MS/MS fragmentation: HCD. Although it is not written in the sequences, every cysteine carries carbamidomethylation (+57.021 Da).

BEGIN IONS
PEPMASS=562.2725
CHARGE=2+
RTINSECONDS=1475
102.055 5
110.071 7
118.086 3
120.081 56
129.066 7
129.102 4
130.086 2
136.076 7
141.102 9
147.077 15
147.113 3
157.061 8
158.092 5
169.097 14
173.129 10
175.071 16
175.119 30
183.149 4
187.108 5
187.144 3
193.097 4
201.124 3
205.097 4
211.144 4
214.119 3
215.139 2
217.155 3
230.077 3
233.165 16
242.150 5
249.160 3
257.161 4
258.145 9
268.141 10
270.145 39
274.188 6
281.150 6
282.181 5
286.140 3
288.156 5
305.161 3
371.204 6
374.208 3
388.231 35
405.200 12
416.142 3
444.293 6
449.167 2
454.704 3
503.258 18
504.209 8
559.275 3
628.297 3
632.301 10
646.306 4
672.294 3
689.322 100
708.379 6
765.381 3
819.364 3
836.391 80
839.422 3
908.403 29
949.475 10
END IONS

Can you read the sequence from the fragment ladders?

The precursor ion (m/z 562.2725, charge 2+) has a neutral mass of 1122.530 Da.

Series: y; read from: C-terminus; start: water plus a proton (19.018):
y1 175.119: +156.101 = R
y2 274.188: +99.069 = V
y3 388.231: +114.043 = N
y4 503.258: +115.027 = D
y5 632.301: +129.043 = E
y6 689.322: +57.021 = G
y7 836.391: +147.069 = F
y8 949.475: +113.084 = L/I
From the final y ion to the whole peptide (MH+): 174.06 = a gap consistent with S + S

Reading from the N-terminal end, the b series starts at a proton (1.007):
b2 175.071: +174.064 = a gap consistent with S + S
b3 288.156: +113.085 = L/I

What the steps support is <gap 174.064>LFGEDNVR; they leave the rest open. L stands for leucine or isoleucine, which have the same mass.

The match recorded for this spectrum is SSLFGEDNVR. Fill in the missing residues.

SS weighs 174.064, for the gap of 174.064.
Total: 1122.531 Da calculated, 1122.530 Da from the precursor.

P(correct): 99%
Identified fragments: 689.322 y6; 836.391 y7; 120.081 immonium F; 270.145 b3-H2O; 388.231 y3; 175.119 y1; 503.258 y4; 175.071 b2; 147.077 a2; 632.301 y5; 173.129 internal-SL-CO; 949.475 y8; 157.061 b2-H2O; 274.188 y2; 371.204 y3-NH3; 102.055 immonium E; 158.092 y1-NH3; 288.156 b3; 257.161 y2-NH3; 205.097 internal-FG; 201.124 internal-SL; 819.364 y7-NH3; 416.142 internal-GEDN; 672.294 y6-NH3; 230.077 internal-DN; 214.119 internal-NV; 449.167 internal-FGED